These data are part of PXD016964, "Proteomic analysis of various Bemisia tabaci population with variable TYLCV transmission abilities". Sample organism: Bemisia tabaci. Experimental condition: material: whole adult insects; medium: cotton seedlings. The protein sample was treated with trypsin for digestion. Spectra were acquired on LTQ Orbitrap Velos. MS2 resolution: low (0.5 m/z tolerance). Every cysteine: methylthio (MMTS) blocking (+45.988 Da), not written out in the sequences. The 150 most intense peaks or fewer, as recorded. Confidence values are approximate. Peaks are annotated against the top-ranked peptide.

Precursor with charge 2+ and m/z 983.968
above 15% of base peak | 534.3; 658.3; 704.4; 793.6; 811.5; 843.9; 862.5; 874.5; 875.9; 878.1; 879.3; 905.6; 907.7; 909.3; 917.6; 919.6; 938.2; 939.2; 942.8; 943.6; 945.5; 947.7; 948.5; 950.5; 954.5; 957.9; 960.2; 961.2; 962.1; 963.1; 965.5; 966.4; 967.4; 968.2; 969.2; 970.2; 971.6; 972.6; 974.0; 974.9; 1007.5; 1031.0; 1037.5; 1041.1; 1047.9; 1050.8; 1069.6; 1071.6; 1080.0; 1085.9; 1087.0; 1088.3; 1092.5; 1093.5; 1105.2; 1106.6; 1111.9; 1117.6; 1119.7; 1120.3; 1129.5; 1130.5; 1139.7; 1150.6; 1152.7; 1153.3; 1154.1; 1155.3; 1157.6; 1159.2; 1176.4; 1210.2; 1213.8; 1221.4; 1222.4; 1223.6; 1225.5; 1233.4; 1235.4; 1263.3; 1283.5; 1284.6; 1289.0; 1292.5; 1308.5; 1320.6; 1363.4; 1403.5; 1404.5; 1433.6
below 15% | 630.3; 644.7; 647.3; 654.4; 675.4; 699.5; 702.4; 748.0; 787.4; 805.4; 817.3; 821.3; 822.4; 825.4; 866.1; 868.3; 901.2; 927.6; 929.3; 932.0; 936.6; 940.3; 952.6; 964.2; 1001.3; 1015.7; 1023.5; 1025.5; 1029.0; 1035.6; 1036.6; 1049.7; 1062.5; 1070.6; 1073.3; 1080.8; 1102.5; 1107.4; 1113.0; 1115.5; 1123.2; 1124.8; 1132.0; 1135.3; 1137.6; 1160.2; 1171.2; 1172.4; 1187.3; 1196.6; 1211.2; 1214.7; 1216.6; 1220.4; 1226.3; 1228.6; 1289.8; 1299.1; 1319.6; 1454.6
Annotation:
534.3,y5
704.4,y7
817.3,y8
874.5,y9
1292.5,y13
879.3,b9
1093.5,b11
1263.3,b13
1320.6,b14
1433.6,b15
658.3,b7-NH3
647.3,y6 or a7
974.9,prec-H2O^2
ID: NVVACAAGFVDGLGLGDNTK
Match confidence: 90%
PTMs: only the fixed ones | Formula: C83H135N23O28S2 | Calculated mass: 1965.9288 Da | Backbone bonds with an ion: 7 of 19 | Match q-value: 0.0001 | Neutral mass: 1965.921 Da | Order not fixed by the main ion series: N1-A7, G8-F9, V10-D11, G16-K20